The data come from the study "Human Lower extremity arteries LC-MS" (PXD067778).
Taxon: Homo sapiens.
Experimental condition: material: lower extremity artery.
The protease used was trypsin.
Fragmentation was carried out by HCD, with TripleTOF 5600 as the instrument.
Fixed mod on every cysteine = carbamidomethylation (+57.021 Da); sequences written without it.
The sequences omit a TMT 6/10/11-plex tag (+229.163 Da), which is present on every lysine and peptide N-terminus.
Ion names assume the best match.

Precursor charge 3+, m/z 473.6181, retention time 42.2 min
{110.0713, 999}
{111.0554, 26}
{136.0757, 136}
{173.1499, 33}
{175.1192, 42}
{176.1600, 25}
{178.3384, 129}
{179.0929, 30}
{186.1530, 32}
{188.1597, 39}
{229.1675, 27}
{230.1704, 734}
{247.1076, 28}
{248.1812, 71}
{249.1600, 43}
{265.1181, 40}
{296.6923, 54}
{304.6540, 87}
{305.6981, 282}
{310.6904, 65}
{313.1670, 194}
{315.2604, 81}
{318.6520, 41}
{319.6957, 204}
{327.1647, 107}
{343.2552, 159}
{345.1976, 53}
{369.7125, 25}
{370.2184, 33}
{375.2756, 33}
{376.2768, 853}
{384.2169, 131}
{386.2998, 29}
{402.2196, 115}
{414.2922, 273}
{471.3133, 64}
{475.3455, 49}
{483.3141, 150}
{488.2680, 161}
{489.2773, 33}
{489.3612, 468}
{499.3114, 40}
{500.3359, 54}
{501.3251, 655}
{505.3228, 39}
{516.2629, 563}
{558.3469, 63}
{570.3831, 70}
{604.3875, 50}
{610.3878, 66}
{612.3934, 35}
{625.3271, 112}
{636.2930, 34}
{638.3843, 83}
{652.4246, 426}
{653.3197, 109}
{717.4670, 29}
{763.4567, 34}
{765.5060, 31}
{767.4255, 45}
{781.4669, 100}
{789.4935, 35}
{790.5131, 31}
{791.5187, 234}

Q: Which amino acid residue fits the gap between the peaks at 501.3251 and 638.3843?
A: Peak-to-peak difference 137.0592; matches histidine (H), residue mass 137.0589.

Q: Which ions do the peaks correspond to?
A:
H immonium	110.0713
y1	376.2768
cleaved tag	230.1704
b3	501.3251
y2	489.3612
y3	652.4246
b2	414.2922
b4 2+	319.6957
b1	343.2552
b3-H2O	483.3141
Y immonium	136.0757
b5 2+	384.2169
y4	781.4669
b4	638.3843
a1	315.2604
a4	610.3878
b4-H2O 2+	310.6904
b5	767.4255
y4-H2O	763.4567
a2	386.2998

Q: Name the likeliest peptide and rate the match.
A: LASHEYLK - 0.99

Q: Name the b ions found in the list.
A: b1, b2, b3, b4 and b5.